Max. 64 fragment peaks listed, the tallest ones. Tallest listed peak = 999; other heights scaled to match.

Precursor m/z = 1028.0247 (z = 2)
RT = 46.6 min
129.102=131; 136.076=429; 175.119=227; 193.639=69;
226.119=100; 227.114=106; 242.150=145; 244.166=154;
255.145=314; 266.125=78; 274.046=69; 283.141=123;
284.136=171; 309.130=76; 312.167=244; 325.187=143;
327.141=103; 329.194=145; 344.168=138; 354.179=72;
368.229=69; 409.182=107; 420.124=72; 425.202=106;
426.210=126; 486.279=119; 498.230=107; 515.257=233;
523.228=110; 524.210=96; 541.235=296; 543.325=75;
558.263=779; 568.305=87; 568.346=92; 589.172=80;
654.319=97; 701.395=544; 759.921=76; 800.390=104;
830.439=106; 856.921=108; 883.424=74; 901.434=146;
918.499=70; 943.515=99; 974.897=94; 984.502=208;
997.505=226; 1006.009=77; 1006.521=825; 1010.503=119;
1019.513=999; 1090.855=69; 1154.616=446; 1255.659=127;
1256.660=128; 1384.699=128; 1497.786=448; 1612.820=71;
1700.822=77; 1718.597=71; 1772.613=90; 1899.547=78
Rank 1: [+43.0058]-GSRVDIETPNLEGTLTGPR
Reliability: 99%
Elemental formula: C85H143N27O32; Monoisotopic mass: 2054.0392 Da; Error: -2.1 ppm; Cleavages seen: 12 of 18; Species: Homo sapiens; Neutral mass: 2054.035 Da
Peak assignments: precursor-NH3^2 = 1019.513; b5 = 558.263; y7 = 701.395; y14 = 1497.786; y11 = 1154.616; y2-NH3 = 255.145; b5-NH3 = 541.235; y3-NH3 = 312.167; y1 = 175.119; b8 = 901.434; y3 = 329.194; PNL internal = 325.187; b3 = 344.168; y12 iso1 = 1256.660; y13 = 1384.699; y12 = 1255.659; b4-NH3 = 426.210; y8 = 830.439; b7 = 800.390; b3-NH3 = 327.141; y9 = 943.515; b6-NH3 = 654.319; y5 = 543.325; b8-H2O = 883.424; y15 = 1612.820

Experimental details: The specimen is from Homo sapiens. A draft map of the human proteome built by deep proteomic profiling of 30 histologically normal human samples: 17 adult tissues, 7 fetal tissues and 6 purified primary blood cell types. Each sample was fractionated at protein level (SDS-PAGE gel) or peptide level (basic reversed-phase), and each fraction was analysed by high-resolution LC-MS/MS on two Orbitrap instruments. Conditions of this sample: clinical group: histologically normal; time: fetal; material: testis; extract: basic reversed-phase peptide fractionation; method: basic reversed-phase fractionation, LTQ Orbitrap Elite; fraction: 13. The enzyme used for digestion was trypsin. Which fragmentation method? HCD.